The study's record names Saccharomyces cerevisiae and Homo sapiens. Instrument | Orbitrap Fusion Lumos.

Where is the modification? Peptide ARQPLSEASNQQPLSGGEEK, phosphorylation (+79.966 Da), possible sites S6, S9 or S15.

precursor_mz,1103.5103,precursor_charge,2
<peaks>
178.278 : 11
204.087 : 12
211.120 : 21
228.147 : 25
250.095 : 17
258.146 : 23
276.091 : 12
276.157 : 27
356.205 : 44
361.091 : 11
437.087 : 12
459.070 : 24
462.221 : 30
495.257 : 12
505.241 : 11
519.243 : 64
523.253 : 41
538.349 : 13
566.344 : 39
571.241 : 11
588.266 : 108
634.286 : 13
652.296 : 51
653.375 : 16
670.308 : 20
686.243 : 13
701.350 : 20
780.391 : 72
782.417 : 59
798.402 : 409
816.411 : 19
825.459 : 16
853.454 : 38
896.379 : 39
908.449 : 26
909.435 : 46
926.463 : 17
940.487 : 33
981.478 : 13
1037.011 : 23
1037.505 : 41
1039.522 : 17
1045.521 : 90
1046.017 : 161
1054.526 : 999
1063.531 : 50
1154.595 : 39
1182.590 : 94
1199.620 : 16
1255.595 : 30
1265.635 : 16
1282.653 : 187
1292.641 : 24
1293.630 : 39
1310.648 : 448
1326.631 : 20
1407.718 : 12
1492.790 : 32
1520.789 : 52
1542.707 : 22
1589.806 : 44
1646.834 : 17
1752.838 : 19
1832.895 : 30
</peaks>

For b11 at 1182.590, b12 at 1310.648 and b14 at 1520.789, S15 gives a match and placement on S9 gives none. The site that agrees with b7 at 782.417, b11 at 1182.590 and b12 at 1310.648 is S15 and not S6. The location is S15: ARQPLSEASNQQPLS[+79.9663]GGEEK.

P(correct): 99%
Assigned peaks: 1054.526 b10; 1310.648 b12; 798.402 y8-H3PO4; 1282.653 a12; 588.266 y6-H3PO4; 1182.590 b11; 519.243 y5; 782.417 b7; 1520.789 b14; 1589.806 b15-H3PO4; 356.205 b3; 1037.505 b10-NH3; 1154.595 a11; 1293.630 b12-NH3; 896.379 y8; 566.344 b5; 853.454 b8; 940.487 b9; 1492.790 a14; 1832.895 b18-H3PO4; 462.221 y4; 1255.595 y12-H3PO4; 276.157 y2; 228.147 b2; 1292.641 b12-H2O; 258.146 y2-H2O; 1542.707 y15-H3PO4; 211.120 b2-NH3; 701.350 y7-H3PO4; 1326.631 y13-H3PO4; 1752.838 y17-H3PO4; 926.463 y9-H3PO4; 1646.834 b16-H3PO4; 653.375 b6; 825.459 a8; 981.478 b19-H3PO4²⁺; 538.349 a5; 686.243 y6